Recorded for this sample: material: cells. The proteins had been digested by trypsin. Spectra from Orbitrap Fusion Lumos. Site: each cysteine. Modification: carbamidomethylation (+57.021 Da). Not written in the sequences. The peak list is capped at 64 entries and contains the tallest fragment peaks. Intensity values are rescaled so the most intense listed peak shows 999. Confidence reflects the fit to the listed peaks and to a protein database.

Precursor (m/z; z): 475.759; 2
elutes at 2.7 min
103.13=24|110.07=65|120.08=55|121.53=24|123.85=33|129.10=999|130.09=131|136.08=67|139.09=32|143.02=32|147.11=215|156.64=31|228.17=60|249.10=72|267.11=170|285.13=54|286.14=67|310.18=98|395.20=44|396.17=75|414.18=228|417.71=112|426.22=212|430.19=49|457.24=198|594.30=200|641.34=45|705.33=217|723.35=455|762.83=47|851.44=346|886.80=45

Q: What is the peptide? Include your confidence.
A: VKEHFYK
Confidence in the match: confident

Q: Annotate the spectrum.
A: 129.10 (y1-H2O+), 723.35 (y5+), 851.44 (y6+), 414.18 (int EHF), 705.33 (y5-H2O+), 147.11 (y1+), 426.22 (y6++), 594.30 (y4+), 457.24 (y3+), 267.11 (int EH), 130.09 (y1-NH3+), 417.71 (y6-NH3++), 310.18 (y2+), 396.17 (int EHF-H2O), 249.10 (int EH-H2O), 136.08 (immonium Y), 110.07 (immonium H), 228.17 (b2+), 120.08 (immonium F), 285.13 (int HF), 641.34 (b5+), 395.20 (int KEH)

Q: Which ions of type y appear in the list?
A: y1, y2, y3, y4, y5 and y6.

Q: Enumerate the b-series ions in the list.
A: b2 and b5.

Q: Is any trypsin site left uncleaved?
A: 1: after K2.

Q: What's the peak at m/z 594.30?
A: For m/z 594.30, the assignment is y4+: the last 4 residues (HFYK), charge 1+.